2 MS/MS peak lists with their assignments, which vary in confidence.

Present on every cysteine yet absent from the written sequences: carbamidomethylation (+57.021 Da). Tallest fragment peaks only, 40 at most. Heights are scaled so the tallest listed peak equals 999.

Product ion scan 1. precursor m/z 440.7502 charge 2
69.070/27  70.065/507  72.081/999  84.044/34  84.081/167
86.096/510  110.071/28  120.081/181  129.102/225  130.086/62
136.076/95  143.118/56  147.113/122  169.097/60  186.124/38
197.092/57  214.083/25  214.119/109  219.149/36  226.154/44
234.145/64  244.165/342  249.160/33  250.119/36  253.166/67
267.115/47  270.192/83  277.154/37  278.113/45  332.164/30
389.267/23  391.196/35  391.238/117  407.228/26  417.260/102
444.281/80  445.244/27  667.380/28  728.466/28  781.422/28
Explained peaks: 70.065 [imm P], 72.081 [imm V], 84.081 [imm K-17], 86.096 [imm L/I], 120.081 [imm F], 129.102 [y1-18], 130.086 [y1-17], 136.076 [imm Y], 147.113 [y1], 186.124 [a2], 197.092 [b2-17], 214.119 [b2], 226.154 [y2-18], 244.165 [y2], 249.160 [internal-YI-28], 250.119 [internal-NY-28], 277.154 [internal-YI], 278.113 [internal-NY], 391.196 [internal-NYI], 391.238 [y3], 667.380 [y5], 781.422 [y6]
Ranked matches: {"VNYIFPK": "50%", "VNYLFPK": "50%"}

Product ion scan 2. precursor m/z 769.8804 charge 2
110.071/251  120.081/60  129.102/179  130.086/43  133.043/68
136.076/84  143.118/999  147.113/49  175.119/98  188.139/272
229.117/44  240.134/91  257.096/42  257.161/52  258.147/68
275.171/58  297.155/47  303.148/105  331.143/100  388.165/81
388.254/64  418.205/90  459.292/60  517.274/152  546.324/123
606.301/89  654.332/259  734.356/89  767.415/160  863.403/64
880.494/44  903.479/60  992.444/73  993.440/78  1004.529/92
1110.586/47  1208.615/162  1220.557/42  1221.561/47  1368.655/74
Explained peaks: 120.081 [imm F], 129.102 [y1-18], 130.086 [y1-17], 133.043 [imm C(cam)], 147.113 [y1], 257.161 [y2-18], 258.147 [y2-17], 275.171 [y2], 303.148 [a3], 331.143 [b3], 388.254 [y3], 459.292 [y4], 546.324 [y5], 903.479 [y8], 993.440 [b9], 1208.615 [y11]
Ranked matches: {"ICGAFSDEISAIQK": "65%", "LCGAFSDEISAIQK": "35%"}
Further peaks fit a co-eluting peptide: TRNYAQEELDNNKVEGVTEILHVNER, 4+, precursor 768.39. Ions: 175.119 [y1], 418.205 [y3], 517.274 [y4], 606.301 [b5], 654.332 [y5], 734.356 [b6], 767.415 [y6], 863.403 [b7], 880.494 [y7], 992.444 [b8], 1110.586 [y9], 1220.557 [b10]

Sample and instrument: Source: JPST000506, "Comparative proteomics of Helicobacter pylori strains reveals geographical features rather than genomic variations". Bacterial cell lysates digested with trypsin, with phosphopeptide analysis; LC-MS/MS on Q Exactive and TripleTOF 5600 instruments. Recorded for this sample: organism: Helicobacter pylori. Cleaved with trypsin.